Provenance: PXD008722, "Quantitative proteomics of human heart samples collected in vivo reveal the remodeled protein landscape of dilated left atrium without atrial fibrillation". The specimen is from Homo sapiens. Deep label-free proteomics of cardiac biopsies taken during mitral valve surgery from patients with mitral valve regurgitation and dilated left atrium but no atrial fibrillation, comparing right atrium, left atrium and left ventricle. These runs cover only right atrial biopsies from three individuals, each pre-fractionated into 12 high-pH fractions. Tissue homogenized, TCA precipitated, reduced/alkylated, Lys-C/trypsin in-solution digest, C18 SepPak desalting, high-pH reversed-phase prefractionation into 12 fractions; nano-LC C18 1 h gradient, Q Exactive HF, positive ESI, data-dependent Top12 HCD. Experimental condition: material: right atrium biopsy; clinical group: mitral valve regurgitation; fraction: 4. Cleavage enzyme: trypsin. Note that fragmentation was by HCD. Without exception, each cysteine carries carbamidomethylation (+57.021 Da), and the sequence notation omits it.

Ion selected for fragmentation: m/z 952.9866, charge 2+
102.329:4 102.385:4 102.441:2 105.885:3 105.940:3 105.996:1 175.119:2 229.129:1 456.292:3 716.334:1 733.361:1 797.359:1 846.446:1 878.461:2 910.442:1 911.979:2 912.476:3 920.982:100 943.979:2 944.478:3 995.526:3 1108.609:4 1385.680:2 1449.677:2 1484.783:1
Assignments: 175.119 (y1) | 797.359 (y6) | 910.442 (y7) | 1449.677 (y12) | 456.292 (b4) | 995.526 (b9) | 1108.609 (b10) | 733.361 (y6-CH4SO) | 846.446 (y7-CH4SO) | 1385.680 (y12-CH4SO) | 716.334 (y12-H2O^2) | 920.982 (precursor-CH4SO^2) | 943.979 (precursor-H2O^2) | 944.478 (precursor-NH3^2)
Top hit: VLSRPNAQELPSM[Oxidation]YQR [90%]
Modified residues: oxidation on M13
Elemental formula: C81H133N25O26S
Calculated mass: 1903.9574 Da
Mass error: +0.6 ppm
Explained intensity: 83%
Bonds covered: 4 of 15
Source protein: Prohibitin-2 (PHB2, Q99623)
Protein's organism: Homo sapiens
Neutral mass: 1903.959 Da
Stretches of unproven order: V1-R4, P5-E9, P11-Q15